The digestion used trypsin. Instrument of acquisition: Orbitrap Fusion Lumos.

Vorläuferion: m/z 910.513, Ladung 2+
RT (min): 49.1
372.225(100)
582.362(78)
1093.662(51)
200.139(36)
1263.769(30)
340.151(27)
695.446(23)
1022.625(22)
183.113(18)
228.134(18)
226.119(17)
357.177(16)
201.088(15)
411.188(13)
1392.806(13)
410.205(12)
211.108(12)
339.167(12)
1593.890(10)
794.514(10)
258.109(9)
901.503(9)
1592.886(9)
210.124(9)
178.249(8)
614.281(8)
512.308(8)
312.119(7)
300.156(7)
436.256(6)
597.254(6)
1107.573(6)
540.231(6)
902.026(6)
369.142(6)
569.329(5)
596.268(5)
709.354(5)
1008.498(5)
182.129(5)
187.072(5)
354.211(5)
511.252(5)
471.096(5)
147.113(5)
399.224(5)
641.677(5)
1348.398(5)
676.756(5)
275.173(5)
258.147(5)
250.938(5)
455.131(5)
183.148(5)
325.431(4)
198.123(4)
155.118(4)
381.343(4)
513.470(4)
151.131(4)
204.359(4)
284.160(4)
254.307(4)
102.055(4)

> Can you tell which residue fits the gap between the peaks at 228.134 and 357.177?
The residue matching the gap of 129.043 is glutamate (E), residue mass 129.043.

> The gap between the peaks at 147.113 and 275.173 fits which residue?
A gap of 128.060 fits glutamine (Q), residue mass 128.059.

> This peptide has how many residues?
Length: 17 residues.

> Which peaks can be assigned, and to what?
y1 +K at 147.113 | y2 +Q at 275.173 | y3 +P at 372.225 | y5 +PL at 582.362 | y6 +L at 695.446 | y7 +V at 794.514 | y9 +ID at 1022.625 | y10 +A at 1093.662 | y12 +GI at 1263.769 | y13 +E at 1392.806 | y15 +EA at 1592.886 | b2 +QV at 228.134 | b3 +E at 357.177 | b6 +AEG at 614.281 | y2-NH3 at 258.147 | y3-H2O at 354.211 | b2-H2O at 210.124 | b2-NH3 at 211.108 | b3-H2O at 339.167 | b3-NH3 at 340.151 | b4-H2O at 410.205 | b4-NH3 at 411.188 | b5-NH3 at 540.231 | b6-H2O at 596.268 | b6-NH3 at 597.254 | b7-H2O at 709.354 | b10-H2O at 1008.498 | b11-H2O at 1107.573 | a2 at 200.139 | parent-H2O++ at 901.503 | EG internal at 187.072 | PQ-CO internal at 198.123 | EA internal at 201.088 | PQ internal at 226.119 | AEG internal at 258.109 | VEA internal at 300.156 | AIDV internal at 399.224 | PLPQ internal at 436.256 | imm E at 102.055 | y15 isotope at 1593.890

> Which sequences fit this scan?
{"QVEAEGIAIDVLPLPQK": 0.99}

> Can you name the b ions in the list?
b2, b3 and b6.

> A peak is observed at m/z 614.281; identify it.
The peak at m/z 614.281 belongs to b6, i.e. the first 6 residues (QVEAEG), charge 1+.

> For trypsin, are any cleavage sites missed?
None were missed.